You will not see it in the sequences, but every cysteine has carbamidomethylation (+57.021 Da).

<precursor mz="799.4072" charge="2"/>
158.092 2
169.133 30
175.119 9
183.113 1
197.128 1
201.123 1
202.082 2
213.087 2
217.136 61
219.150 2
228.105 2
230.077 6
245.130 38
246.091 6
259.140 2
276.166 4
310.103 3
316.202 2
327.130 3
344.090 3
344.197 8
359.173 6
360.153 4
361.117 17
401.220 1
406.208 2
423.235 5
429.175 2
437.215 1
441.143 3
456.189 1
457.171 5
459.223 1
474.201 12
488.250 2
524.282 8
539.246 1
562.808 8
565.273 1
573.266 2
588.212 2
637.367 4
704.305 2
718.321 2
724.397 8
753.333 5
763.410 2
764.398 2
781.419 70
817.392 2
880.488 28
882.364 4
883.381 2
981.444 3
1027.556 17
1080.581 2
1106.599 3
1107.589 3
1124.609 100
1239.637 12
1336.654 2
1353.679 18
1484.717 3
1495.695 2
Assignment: IMNDPFVGSLTFTR (0.99)
Modified residues: none; Formula: C72H112N18O21S; Precursor mass error: +1.8 ppm; Share of listed intensity explained: 87%; Bonds covered: 13 of 13; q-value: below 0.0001; Protein's organism: Ruegeria pomeroyi
Ions assigned:
m/z 158.092: y(1)-NH3
m/z 175.119: y(1)
m/z 183.113: int(SL-H2O)
m/z 201.123: int(SL)
m/z 202.082: int(ND-CO)
m/z 213.087: int(DP)
m/z 217.136: a(2)
m/z 230.077: int(ND)
m/z 245.130: b(2)
m/z 246.091: int(MN)
m/z 259.140: y(2)-NH3
m/z 276.166: y(2)
m/z 327.130: int(NDP)
m/z 344.197: int(PFV)
m/z 359.173: b(3)
m/z 360.153: int(DPF)
m/z 361.117: int(MND)
m/z 401.220: int(PFVG)
m/z 406.208: y(3)-NH3
m/z 423.235: y(3)
m/z 456.189: b(4)-H2O
m/z 457.171: b(4)-NH3
m/z 459.223: int(DPFV)
m/z 474.201: b(4)
m/z 488.250: int(PFVGS)
m/z 524.282: y(4)
m/z 562.808: y(10)^2
m/z 637.367: y(5)
m/z 718.321: b(6)
m/z 724.397: y(6)
m/z 763.410: y(7)-H2O
m/z 764.398: y(7)-NH3
m/z 781.419: y(7)
m/z 817.392: b(7)
m/z 880.488: y(8)
m/z 1027.556: y(9)
m/z 1106.599: y(10)-H2O
m/z 1107.589: y(10)-NH3
m/z 1124.609: y(10)
m/z 1239.637: y(11)
m/z 1336.654: y(12)-NH3
m/z 1353.679: y(12)
m/z 1484.717: y(13)

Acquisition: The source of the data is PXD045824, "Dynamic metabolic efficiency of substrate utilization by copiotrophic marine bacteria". Species in the dataset: Alteromonas macleodii and Ruegeria pomeroyi DSS-3. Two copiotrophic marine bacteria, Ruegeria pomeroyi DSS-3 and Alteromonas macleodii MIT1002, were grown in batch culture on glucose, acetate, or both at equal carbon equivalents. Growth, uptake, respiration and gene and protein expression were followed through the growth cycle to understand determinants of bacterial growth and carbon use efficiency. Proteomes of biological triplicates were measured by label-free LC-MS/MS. Conditions of this sample: strain: DSS-3; material: cells; medium: glucose + acetate. The protease here was trypsin. Instrument used: Orbitrap Fusion.